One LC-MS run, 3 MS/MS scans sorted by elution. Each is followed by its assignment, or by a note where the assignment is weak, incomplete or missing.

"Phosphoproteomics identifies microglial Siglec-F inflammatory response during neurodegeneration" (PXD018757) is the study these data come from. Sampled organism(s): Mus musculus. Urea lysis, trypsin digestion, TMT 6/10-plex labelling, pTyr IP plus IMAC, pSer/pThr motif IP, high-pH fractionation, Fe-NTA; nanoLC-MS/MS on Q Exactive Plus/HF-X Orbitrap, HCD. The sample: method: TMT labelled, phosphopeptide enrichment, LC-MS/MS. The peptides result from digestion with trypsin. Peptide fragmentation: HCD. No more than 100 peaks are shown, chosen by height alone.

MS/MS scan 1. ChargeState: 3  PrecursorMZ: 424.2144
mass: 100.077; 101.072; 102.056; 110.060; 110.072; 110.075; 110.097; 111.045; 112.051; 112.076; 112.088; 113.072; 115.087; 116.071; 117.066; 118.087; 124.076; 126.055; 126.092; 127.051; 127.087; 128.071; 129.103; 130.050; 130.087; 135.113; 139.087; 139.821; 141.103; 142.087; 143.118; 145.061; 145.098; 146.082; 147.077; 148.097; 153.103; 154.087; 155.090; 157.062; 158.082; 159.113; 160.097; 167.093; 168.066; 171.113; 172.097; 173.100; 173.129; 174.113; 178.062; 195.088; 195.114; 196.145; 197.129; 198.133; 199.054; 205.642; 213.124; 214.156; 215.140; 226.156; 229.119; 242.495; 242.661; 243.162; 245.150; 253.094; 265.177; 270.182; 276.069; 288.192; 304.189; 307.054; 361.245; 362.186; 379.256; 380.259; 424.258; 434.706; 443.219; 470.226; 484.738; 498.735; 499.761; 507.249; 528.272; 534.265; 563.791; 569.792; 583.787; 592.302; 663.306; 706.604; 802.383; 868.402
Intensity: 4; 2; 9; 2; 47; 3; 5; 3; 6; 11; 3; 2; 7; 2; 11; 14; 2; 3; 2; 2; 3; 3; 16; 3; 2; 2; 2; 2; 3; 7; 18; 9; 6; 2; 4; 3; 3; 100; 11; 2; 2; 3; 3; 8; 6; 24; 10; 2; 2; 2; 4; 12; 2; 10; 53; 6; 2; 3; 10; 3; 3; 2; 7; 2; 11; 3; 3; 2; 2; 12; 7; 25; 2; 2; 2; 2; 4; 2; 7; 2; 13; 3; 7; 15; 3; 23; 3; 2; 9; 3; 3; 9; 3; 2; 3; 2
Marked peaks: none made
Candidate peptides: unidentified
Neutral mass: 1269.621 Da

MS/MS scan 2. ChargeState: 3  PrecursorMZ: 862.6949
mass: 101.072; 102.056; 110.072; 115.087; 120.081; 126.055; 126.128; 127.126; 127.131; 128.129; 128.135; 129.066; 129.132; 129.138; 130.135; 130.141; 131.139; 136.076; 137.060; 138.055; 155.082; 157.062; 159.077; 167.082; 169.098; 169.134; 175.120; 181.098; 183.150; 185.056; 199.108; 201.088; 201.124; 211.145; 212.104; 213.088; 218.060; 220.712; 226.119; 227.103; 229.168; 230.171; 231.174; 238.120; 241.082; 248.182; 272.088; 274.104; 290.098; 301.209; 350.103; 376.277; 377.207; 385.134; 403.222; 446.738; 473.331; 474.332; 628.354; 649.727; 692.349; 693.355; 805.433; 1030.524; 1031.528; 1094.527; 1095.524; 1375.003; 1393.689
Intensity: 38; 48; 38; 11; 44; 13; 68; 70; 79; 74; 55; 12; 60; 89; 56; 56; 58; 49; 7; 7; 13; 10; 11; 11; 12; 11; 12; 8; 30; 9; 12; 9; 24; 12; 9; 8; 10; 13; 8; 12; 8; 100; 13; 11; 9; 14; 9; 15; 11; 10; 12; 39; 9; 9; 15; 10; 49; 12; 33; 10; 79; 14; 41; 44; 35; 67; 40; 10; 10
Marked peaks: 230.171 -> cleaved tag, 129.138 -> reporter, 127.131 -> reporter, 692.349 -> b4+, 128.129 -> reporter, 127.126 -> reporter, 126.128 -> reporter, 1094.527 -> b8+, 129.132 -> reporter, 131.139 -> reporter, 130.135 -> reporter, 130.141 -> reporter, 128.135 -> reporter, 102.056 -> Imm-E, 1030.524 -> b8-CH4SO+, 805.433 -> b5+, 1095.524 -> b8+ isotope, 101.072 -> Imm-Q, 1031.528 -> b8-CH4SO+ isotope, 628.354 -> b4-CH4SO+, 274.104 -> y3-H2O+, 693.355 -> b4+ isotope, 231.174 -> cleaved tag isotope, 159.077 -> y2-H2O+, 377.207 -> b1+
Candidate peptides:
#1 [TMT6plex]-M[Oxidation]ISDISSDIEALGC[Carbamidomethyl]S[Phospho]M[Oxidation]DQDSA | outside chance, 30%
#2 [TMT6plex]-M[Oxidation]ISDISSDIEALGC[Carbamidomethyl]SM[Oxidation]DQDS[Phospho]A | outside chance, 25%
Same sequence; the site is what is uncertain.
Neutral mass: 2585.063 Da

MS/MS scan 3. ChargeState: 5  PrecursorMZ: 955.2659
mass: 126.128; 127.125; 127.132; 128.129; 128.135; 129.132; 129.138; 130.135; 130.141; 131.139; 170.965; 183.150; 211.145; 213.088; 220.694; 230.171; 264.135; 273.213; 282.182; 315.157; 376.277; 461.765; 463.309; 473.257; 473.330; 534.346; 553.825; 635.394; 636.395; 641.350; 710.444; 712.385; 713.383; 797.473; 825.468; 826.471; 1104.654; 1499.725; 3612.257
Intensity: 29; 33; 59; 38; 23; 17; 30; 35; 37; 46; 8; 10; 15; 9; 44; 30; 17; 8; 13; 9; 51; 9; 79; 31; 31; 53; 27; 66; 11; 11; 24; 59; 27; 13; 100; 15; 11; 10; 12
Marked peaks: none made
Candidate peptides: no reliable match
Neutral mass: 4771.293 Da